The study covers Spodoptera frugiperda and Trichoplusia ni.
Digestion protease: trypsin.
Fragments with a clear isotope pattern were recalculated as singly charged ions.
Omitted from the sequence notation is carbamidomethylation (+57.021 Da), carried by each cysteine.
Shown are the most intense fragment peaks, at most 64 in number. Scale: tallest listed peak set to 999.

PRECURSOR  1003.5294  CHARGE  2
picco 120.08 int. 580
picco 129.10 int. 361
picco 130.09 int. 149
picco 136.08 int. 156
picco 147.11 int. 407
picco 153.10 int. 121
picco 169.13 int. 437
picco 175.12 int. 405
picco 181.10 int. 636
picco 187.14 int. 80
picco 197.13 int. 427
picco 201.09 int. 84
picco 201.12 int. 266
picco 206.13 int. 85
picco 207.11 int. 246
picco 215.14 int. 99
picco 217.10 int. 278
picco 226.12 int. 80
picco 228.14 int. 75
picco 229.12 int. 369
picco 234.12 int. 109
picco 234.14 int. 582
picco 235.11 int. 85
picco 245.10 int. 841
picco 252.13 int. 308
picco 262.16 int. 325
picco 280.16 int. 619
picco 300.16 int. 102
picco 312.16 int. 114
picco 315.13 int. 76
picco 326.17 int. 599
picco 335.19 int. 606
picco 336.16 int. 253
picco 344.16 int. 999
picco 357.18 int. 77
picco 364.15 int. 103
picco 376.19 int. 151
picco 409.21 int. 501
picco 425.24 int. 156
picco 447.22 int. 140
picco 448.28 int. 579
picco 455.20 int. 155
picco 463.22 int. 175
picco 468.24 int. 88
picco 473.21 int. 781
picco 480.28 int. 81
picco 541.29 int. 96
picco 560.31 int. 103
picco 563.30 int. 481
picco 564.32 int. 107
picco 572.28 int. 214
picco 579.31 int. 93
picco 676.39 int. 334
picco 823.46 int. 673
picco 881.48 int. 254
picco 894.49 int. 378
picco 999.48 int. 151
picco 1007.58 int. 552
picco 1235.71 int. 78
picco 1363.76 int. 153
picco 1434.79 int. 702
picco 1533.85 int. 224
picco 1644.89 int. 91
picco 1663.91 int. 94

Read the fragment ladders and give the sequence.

Converting the precursor at m/z 1003.5294 (2+) to neutral mass gives 2005.044 Da.

y ladder (C-terminus first), start = water + proton (19.018):
y1 147.11: +128.09 = K
y2 234.14: +87.03 = S
y3 335.19: +101.05 = T
y4 448.28: +113.09 = L/I
y5 563.30: +115.02 = D
y6 676.39: +113.09 = L/I
y7 823.46: +147.07 = F
y8 894.49: +71.03 = A
y9 1007.58: +113.09 = L/I
y 1363.76: +356.18 = residues not identified by this step
y 1434.79: +71.03 = A
y 1533.85: +99.06 = V
MH+ - last y ion: 472.20 = residues not identified by this step

We read the b series from the N-terminus, starting from a proton (1.007):
b2 245.10: +244.09 = a gap that may be M(+15.99) + P (this step gives no order)
b3 344.16: +99.06 = V
b4 473.21: +129.05 = E
b5 572.28: +99.07 = V
b 999.48: +427.20 = residues not identified by this step

Together the steps give [gap 244.09]VEVA[gap 356.18]LAFLDLTSK, with each open stretch written as its mass. I and L are not distinguished.

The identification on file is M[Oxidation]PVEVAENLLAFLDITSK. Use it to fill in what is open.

244.09 = M[Oxidation]P (calculated 244.088)
356.18 = ENL (calculated 356.170)
Calculated mass 2005.044 Da; observed 2005.044 Da.

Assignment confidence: 99%
Identified fragments: imm(F) at 120.08, y1-H2O at 129.10, y1-NH3 at 130.09, y1 at 147.11, internal-PV-CO at 169.13, b2-CH4SO at 181.10, internal-IT-CO at 187.14, internal-PV at 197.13, internal-AE at 201.09, internal-VE-CO at 201.12, internal-IT at 215.14, a2 at 217.10, internal-NL at 228.14, internal-VE at 229.12, y2 at 234.14, b2 at 245.10, b3-CH4SO at 280.16, internal-EVA at 300.16, internal-AEN at 315.13, internal-PVE at 326.17, y3 at 335.19, b3 at 344.16, internal-ENL at 357.18, internal-FLD at 376.19, b4-CH4SO at 409.21, internal-PVEV at 425.24, internal-AFLD at 447.22, y4 at 448.28, b4-H2O at 455.20, b4 at 473.21, y5 at 563.30, b5 at 572.28, b6-CH4SO at 579.31, y6 at 676.39, y7 at 823.46, y16 2+ at 881.48, y8 at 894.49, b9 at 999.48, y9 at 1007.58, y12 at 1363.76, y13 at 1434.79, y14 at 1533.85, y15-H2O at 1644.89